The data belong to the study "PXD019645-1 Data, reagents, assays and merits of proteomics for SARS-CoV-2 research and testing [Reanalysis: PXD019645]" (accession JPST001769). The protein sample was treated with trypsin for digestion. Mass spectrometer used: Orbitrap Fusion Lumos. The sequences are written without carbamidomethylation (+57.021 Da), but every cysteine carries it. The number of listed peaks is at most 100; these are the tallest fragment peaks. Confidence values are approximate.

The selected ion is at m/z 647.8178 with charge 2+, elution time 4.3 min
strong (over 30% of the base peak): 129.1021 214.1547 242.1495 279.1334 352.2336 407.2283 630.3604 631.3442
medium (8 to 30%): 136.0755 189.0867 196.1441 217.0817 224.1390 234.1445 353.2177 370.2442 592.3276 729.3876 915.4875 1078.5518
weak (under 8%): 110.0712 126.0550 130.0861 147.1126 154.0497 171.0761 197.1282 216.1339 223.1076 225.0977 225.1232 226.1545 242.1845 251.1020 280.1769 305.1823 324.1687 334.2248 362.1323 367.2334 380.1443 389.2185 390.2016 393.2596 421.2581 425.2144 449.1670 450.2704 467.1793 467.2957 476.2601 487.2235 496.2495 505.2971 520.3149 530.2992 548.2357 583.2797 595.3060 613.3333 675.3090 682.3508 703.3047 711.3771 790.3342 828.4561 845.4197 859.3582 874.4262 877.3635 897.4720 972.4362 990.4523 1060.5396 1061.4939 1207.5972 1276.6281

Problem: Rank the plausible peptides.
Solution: SEYSVHSSLASK, probability 99%

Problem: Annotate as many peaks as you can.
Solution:
m/z 110.0712: imm. H
m/z 129.1021: y(1)-H2O
m/z 130.0861: y(1)-NH3
m/z 136.0755: imm. Y
m/z 147.1126: y(1)
m/z 189.0867: a(2)
m/z 216.1339: y(2)-H2O
m/z 217.0817: b(2)
m/z 234.1445: y(2)
m/z 305.1823: y(3)
m/z 324.1687: internal-SVH
m/z 362.1323: b(3)-H2O
m/z 380.1443: b(3)
m/z 425.2144: internal-HSSL
m/z 449.1670: b(4)-H2O
m/z 467.1793: b(4)
m/z 505.2971: y(5)
m/z 548.2357: b(5)-H2O
m/z 592.3276: y(6)
m/z 675.3090: a(6)
m/z 703.3047: b(6)
m/z 711.3771: y(7)-H2O
m/z 729.3876: y(7)
m/z 790.3342: b(7)
m/z 828.4561: y(8)
m/z 859.3582: b(8)-H2O
m/z 877.3635: b(8)
m/z 897.4720: y(9)-H2O
m/z 915.4875: y(9)
m/z 972.4362: b(9)-H2O
m/z 990.4523: b(9)
m/z 1060.5396: y(10)-H2O
m/z 1061.4939: b(10)
m/z 1078.5518: y(10)
m/z 1207.5972: y(11)

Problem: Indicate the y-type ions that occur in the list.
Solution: y1, y2, y3, y5, y6, y7, y8, y9, y10 and y11.